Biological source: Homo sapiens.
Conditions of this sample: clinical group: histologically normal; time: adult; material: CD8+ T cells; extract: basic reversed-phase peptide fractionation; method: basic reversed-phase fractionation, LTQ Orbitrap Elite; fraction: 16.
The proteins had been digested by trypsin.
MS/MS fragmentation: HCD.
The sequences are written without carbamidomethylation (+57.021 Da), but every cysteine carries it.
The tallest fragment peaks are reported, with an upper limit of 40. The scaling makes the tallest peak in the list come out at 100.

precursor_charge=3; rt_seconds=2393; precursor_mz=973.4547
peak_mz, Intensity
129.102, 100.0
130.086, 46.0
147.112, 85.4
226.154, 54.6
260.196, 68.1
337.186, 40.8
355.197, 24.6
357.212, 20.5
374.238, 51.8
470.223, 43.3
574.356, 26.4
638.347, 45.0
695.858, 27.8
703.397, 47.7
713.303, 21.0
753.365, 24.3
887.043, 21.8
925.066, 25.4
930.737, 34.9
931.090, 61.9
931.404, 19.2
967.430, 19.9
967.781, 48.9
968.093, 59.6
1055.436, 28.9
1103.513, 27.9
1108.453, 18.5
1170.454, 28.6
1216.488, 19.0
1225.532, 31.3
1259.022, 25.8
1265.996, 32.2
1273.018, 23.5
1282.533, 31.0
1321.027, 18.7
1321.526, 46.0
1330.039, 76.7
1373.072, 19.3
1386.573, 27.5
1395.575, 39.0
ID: KPEDNENLDDKDDDTTRVDESLNIK [very strong, 99%]
Molecular formula: C118H192N34O52
Monoisotopic mass: 2917.3425 Da
Precursor error: -0.1 ppm
Bond coverage: 11 of 24
Species: Homo sapiens
Measured neutral mass: 2917.342 Da
Stretches of unproven order: K1-P2, N5-E6, N7-D13, T15-D19, S21-L22
Fragment matches: 147.112 = y1 +K, 260.196 = y2 +I, 374.238 = y3 +N, 574.356 = y5 +SL, 703.397 = y6 +E, 638.347 = y11^2, 695.858 = y12^2 +D, 226.154 = b2 +KP, 355.197 = b3 +E, 470.223 = b4 +D, 713.303 = b6 +NE, 129.102 = y1-18, 130.086 = y1-17, 357.212 = y3-17, 337.186 = b3-18, 967.781 = p-17^3